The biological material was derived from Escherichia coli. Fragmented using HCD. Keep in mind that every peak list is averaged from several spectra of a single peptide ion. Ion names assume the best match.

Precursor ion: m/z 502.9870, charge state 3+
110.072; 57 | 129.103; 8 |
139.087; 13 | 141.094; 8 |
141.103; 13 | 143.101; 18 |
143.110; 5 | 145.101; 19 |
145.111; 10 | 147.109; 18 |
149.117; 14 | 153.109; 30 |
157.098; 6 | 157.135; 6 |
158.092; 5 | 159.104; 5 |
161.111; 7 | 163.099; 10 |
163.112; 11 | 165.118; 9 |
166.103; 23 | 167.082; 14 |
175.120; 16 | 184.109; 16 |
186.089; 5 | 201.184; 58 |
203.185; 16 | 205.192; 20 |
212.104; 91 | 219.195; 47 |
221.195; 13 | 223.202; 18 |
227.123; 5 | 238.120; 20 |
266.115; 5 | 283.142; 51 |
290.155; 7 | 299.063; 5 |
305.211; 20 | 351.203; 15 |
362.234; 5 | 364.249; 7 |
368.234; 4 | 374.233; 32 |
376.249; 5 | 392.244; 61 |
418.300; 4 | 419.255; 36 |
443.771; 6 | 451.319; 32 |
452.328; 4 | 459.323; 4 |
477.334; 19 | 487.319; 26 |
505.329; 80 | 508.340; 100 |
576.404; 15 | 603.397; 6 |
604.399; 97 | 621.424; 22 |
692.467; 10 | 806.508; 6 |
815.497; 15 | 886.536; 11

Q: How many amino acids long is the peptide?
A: Residue count: 9.

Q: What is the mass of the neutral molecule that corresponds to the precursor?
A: 1505.939 Da, from (m/z − 1.00728) × 3.

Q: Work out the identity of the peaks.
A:
- internal-PNA, 283.14
- whole tag, 305.21
- a1, 364.25
- b1, 392.24
- y6-NH3++, 443.77
- y1, 451.32
- y1 isotope, 452.33
- a2, 477.33
- b2-H2O, 487.32
- b2, 505.33
- y2, 508.34
- a3, 576.40
- b3, 604.40
- y3, 621.42
- y4, 692.47
- y5, 806.51
- b5, 815.50
- b6, 886.54

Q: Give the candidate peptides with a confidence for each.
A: [+304.2054]-SIVPNALGK[+304.2054]
Certainty: very high, 99%
Runners-up: none in contention